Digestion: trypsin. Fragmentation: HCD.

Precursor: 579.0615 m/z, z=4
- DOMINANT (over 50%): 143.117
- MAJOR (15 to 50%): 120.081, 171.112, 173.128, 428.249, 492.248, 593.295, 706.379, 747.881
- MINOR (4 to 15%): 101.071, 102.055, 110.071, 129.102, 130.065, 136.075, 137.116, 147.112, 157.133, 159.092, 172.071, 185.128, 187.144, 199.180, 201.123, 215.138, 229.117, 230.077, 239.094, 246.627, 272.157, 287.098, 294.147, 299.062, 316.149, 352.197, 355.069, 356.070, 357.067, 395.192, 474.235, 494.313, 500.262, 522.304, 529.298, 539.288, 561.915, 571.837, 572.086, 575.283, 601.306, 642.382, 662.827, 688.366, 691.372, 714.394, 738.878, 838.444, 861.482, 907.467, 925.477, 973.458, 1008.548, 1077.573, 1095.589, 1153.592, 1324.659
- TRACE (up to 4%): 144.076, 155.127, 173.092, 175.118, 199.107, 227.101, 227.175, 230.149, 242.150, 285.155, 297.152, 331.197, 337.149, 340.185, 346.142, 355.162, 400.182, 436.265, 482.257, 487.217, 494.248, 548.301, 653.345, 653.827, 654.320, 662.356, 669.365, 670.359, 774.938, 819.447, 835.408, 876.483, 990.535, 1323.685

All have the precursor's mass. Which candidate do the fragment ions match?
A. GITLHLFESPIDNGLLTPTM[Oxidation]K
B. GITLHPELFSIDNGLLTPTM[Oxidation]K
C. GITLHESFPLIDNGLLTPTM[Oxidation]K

B
For the b and y ions, the match counts are 18 for A, 21 for B and 18 for C.

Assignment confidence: firm
Peak assignments:
ion	m/z
imm. E	102.055
imm. H	110.071
imm. F	120.081
y1-H2O	129.102
a2	143.117
internal NG-CO	144.076
y1	147.112
b2	171.112
internal NG	172.071
internal SI-CO	173.128
internal IT-CO	187.144
internal TP	199.107
internal LL-CO	199.180
internal SI	201.123
internal IT	215.138
internal PE	227.101
internal LL	227.175
internal ID	229.117
internal DN	230.077
y2-CH4SO	230.149
y4++	246.627
b3	272.157
internal NGL	285.155
internal DNG	287.098
y2	294.147
y5++	297.152
internal SID	316.149
y3-CH4SO	331.197
internal PEL	340.185
internal PTM[Oxidation]	346.142
internal TLH	352.197
y3	395.192
internal IDNG	400.182
y4-CH4SO	428.249
y4-H2O	474.235
y4	492.248
b5	522.304
y5-CH4SO	529.298
b10-H2O++	539.288
b10++	548.301
y5-H2O	575.283
y5	593.295
y11-NH3++	601.306
y6-CH4SO	642.382
y12++	653.345
b12++	662.356
y6-H2O	688.366
y6	706.379
b14-H2O++	738.878
b14++	747.881
b8	861.482
y8	876.483
y9	990.535
b9	1008.548
b10-H2O	1077.573
b10	1095.589
b12	1323.685